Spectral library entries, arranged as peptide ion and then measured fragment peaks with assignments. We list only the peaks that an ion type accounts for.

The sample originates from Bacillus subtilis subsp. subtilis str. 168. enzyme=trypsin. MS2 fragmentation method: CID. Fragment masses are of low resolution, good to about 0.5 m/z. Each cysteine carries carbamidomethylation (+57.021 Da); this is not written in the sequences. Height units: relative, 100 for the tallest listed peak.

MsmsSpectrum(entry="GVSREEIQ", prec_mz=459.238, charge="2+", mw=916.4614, mz_array=np.array([130.05, 146.95, 156.99, 243.22, 260.06, 400.10, 449.98, 529.28, 658.35, 659.40, 753.39, 761.41, 762.43, 771.40, 772.43]), intensity_array=np.array([2, 23, 3, 2, 10, 4, 39, 3, 20, 4, 3, 29, 8, 100, 31]), ion=["y1-NH3", "y1", "b2", "y2-NH3", "y2", "b4", "p-H2O 2+", "b5", "b6", "b6 iso1", "b7-H2O", "y6", "y6 iso1", "b7", "b7 iso1"])
Estimated probability: 99%

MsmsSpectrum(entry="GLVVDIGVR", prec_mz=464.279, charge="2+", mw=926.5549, mz_array=np.array([171.06, 175.22, 270.22, 274.25, 331.25, 341.32, 369.30, 379.29, 444.40, 455.40, 559.44, 597.44, 654.46, 658.48, 753.53, 757.59]), intensity_array=np.array([9, 6, 27, 7, 23, 5, 15, 52, 17, 27, 47, 21, 8, 100, 7, 37]), ion=["b2", "y1", "b3", "y2", "y3", "a4", "b4", "y7 2+", "y4", "p-H2O 2+", "y5", "b6", "b7", "y6", "b8", "y7"])
Estimated probability: 90%

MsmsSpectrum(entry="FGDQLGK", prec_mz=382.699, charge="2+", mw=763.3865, mz_array=np.array([147.17, 177.12, 186.14, 204.10, 317.17, 320.12, 374.02, 431.20, 445.31, 446.45, 544.33, 560.37, 617.37]), intensity_array=np.array([4, 9, 4, 22, 16, 16, 37, 4, 14, 3, 6, 64, 100]), ion=["y1", "a2", "y2-H2O", "y2", "y3", "b3", "p-H2O 2+", "b4-NH3", "y4", "y4 iso1", "b5-NH3", "y5", "y6"])
Estimated probability: 99%

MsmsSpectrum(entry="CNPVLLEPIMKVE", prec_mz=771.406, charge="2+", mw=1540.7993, mz_array=np.array([567.44, 584.42, 634.51, 716.41, 717.41, 762.45, 826.50, 827.64, 845.54, 958.77, 1071.63, 1167.84, 1267.83, 1295.65]), intensity_array=np.array([18, 23, 36, 100, 29, 33, 37, 24, 46, 35, 39, 35, 49, 25]), ion=["b5-NH3", "b5", "y11 2+", "y6", "y6 iso1", "p-H2O 2+", "b7", "b7 iso1", "y7", "y8", "y9", "b10", "y11", "b11"])
Estimated probability: 99%